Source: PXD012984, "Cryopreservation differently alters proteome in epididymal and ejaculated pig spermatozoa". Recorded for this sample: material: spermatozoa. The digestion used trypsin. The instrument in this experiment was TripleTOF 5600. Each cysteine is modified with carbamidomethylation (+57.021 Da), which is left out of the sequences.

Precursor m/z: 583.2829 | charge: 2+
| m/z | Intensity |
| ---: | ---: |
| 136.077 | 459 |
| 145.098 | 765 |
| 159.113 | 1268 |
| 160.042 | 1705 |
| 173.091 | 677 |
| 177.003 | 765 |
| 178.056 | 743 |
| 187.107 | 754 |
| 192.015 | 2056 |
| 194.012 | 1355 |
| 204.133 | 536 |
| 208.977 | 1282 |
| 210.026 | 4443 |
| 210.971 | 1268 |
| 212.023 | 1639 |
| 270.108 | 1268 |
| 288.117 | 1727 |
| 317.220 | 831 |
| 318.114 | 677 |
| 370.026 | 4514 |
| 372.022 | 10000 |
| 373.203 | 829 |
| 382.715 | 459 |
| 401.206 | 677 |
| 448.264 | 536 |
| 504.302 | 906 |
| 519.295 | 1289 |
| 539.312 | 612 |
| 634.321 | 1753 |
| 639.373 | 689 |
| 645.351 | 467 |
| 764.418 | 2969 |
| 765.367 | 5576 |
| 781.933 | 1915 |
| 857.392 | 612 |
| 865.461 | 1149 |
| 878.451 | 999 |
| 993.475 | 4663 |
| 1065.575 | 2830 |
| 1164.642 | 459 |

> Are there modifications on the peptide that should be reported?
No modification to report.

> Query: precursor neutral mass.
The value is 1164.551 Da, the product of (m/z − 1.00728) and 2.

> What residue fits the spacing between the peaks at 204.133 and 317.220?
The gap equals 113.087 and corresponds to leucine or isoleucine (L/I), which has a residue mass of 113.084.

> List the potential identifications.
ATDIMDAMLGK
Estimated confidence: 99%

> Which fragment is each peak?
145.098 = a2; 173.091 = b2; 187.107 = y2-NH3; 204.133 = y2; 270.108 = b3-H2O; 288.117 = b3; 317.220 = y3; 318.114 = internal-MDA; 401.206 = b4; 448.264 = y4; 519.295 = y5; 634.321 = y6; 765.367 = y7; 878.451 = y8; 993.475 = y9